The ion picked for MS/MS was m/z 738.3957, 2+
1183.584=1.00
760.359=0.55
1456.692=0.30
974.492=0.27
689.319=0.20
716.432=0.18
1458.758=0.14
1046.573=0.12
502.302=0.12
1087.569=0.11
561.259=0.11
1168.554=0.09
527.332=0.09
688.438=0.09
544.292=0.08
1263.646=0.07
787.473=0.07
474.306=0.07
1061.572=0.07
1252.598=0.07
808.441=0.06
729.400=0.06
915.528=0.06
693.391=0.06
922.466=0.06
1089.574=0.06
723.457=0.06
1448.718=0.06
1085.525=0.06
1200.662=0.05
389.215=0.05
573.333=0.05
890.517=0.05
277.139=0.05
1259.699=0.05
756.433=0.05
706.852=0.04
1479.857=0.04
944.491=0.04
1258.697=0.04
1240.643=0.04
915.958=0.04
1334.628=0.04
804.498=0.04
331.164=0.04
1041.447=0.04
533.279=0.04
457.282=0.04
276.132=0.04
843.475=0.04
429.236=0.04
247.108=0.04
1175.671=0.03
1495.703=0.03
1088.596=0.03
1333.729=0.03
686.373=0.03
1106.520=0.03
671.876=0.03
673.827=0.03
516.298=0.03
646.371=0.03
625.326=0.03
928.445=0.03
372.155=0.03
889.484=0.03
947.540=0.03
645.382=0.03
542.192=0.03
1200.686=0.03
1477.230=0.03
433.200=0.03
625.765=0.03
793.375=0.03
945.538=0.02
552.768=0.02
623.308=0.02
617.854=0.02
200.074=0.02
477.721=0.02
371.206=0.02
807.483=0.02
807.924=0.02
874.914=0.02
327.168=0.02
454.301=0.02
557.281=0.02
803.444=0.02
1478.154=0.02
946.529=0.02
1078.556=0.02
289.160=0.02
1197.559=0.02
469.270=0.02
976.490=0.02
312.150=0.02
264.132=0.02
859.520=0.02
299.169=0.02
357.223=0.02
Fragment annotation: 760.36 is y6+, 974.49 is y7+, 689.32 is y5+, 716.43 is b6+, 502.30 is b5+, 1087.57 is y8+, 561.26 is y4+, 688.44 is a6+, 544.29 is y8++, 787.47 is b7+, 474.31 is a5+, 729.40 is parent-H2O++, 915.53 is b8+, 1200.66 is y9+, 389.22 is b4+, 1240.64 is y10-NH3+, 276.13 is b3+, 433.20 is y3+, 371.21 is b4-H2O+
Proposed peptides:
1. AFGLLK[+86.0368]AQQEER	0.90
PTMs: hydroxyisobutyrylation on K6; Chemical formula: C65H106N18O21; Monoisotopic mass: 1474.7780 Da; Mass error: -0.8 ppm; Explained intensity: 34%; Order taken from the database: A1-G3, E10-R12

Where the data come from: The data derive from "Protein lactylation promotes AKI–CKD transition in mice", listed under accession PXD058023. The sample was sourced from Mus musculus. Experimental condition: material: kidney. Digestion protease: trypsin. MS used: timsTOF Pro. The peak lists were processed by MaxQuant, which moves fragments of known charge to their 1+ m/z.